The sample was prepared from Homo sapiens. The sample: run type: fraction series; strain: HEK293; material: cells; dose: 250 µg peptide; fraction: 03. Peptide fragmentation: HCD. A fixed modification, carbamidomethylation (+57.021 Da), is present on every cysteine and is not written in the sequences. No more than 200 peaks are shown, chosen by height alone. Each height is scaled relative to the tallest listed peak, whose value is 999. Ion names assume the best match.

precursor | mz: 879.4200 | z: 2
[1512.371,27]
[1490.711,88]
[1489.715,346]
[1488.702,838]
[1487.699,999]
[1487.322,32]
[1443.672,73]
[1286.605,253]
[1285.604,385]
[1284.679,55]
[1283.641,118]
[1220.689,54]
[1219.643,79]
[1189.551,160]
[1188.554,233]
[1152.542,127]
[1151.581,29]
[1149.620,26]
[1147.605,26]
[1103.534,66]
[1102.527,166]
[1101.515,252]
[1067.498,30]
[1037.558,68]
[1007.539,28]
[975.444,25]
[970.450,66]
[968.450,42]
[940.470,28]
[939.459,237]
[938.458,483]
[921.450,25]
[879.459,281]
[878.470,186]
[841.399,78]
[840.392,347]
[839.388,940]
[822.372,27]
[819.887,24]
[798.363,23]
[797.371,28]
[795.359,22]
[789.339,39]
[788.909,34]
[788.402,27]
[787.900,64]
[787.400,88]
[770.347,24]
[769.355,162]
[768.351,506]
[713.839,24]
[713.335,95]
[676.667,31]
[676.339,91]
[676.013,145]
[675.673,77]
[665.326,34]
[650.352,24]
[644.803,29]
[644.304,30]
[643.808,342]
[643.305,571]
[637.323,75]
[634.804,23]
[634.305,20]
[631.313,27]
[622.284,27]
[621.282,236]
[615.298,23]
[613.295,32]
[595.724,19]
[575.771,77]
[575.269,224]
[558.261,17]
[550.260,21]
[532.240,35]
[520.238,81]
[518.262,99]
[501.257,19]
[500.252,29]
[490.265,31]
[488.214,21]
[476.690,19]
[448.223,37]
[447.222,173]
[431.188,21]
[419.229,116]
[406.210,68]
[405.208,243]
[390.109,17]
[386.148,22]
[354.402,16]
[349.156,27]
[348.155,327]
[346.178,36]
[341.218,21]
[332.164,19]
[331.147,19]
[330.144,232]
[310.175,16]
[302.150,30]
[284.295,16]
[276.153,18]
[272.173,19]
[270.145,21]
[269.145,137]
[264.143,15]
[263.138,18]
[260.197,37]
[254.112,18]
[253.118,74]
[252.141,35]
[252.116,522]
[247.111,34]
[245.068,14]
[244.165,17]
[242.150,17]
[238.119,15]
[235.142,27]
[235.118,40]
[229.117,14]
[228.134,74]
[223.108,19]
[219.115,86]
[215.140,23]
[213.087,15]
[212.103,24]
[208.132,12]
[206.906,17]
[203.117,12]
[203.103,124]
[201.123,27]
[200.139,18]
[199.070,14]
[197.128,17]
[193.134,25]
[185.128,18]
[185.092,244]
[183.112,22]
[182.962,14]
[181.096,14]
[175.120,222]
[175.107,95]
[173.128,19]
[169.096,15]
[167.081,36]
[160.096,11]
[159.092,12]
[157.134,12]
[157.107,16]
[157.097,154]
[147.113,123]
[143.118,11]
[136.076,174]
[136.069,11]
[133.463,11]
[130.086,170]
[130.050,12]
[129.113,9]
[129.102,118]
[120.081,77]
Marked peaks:
mz,ion
120.081,immonium F
129.113,immonium R
136.076,immonium Y
157.097,PS-CO internal
157.107,y1-H2O
167.081,PS-H2O internal
175.107,TT-CO internal
175.120,y1
185.092,PS internal
203.103,TT internal
235.142,YV-CO internal
263.138,YV internal
330.144,PSY-H2O internal
331.147,PSY-H2O internal iso1
348.155,PSY internal
349.156,PSY internal iso1
405.208,y3
406.210,y3 iso1
419.229,VAFT internal
447.222,PSYV internal
448.223,PSYV internal iso1
518.262,PSYVA internal
520.238,y4
621.282,y5
622.284,y5 iso1
634.305,y11-H2O^2+
634.804,y11-H2O^2+ iso1
643.305,y11^2+
643.808,y11^2+ iso1
644.304,y11^2+ iso2
644.803,y11^2+ iso3
665.326,PSYVAF internal
768.351,y6
769.355,y6 iso1
839.388,y7
840.392,y7 iso1
841.399,y7 iso2
938.458,y8
939.459,y8 iso1
940.470,y8 iso2
1101.515,y9
1102.527,y9 iso1
1103.534,y9 iso2
1188.554,y10
1189.551,y10 iso1
1285.604,y11
1286.605,y11 iso1
1487.699,y13
1488.702,y13 iso1
1489.715,y13 iso2
1490.711,y13 iso3
Peptide matches: {"NRTTPSYVAFTDTER": "99%"}
PTMs: none | Elemental formula: C75H116N22O27 | Theoretical neutral mass: 1756.8380 Da | Error: -7.2 ppm | Explained intensity: 67% | Measured neutral mass: 1756.825 Da